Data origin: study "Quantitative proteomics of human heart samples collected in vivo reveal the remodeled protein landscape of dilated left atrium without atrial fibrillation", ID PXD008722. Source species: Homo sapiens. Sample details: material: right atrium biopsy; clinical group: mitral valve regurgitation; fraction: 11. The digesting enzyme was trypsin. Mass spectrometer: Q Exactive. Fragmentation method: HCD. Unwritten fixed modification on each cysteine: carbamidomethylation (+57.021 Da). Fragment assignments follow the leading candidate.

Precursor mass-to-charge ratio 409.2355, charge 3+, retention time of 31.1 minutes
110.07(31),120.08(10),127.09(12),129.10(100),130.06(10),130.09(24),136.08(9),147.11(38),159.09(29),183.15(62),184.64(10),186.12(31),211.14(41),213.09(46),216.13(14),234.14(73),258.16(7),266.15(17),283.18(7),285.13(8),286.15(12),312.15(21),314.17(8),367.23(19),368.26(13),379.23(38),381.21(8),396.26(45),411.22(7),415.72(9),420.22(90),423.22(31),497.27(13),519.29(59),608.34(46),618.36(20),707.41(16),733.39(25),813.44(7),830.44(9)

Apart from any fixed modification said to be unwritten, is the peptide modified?
No, none to report.

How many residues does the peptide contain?
The peptide is 11 residues long.

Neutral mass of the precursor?
The expression (m/z − 1.00728) × 3 evaluates to 1224.685 Da.

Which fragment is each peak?
y1-H2O 129.10 | y3 420.22 | y2 234.14 | PI-CO internal 183.15 | y4 519.29 | PD internal 213.09 | b6 608.34 | b4 396.26 | PI internal 211.14 | b4-NH3 379.23 | y1 147.11 | b2 186.12 | PIPD internal 423.22 | W immonium 159.09 | y6 733.39 | y1-NH3 130.09 | PDV internal 312.15 | y5 618.36 | b3-NH3 266.15 | b7 707.41 | y2-H2O 216.13 | a4 368.26 | VW internal 286.15 | y7 830.44 | y7(2+) 415.72 | DVV internal 314.17 | VW-CO internal 258.16 | PDVV internal 411.22 | b3 283.18

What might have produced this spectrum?
GKPIPDVVWSK - 99%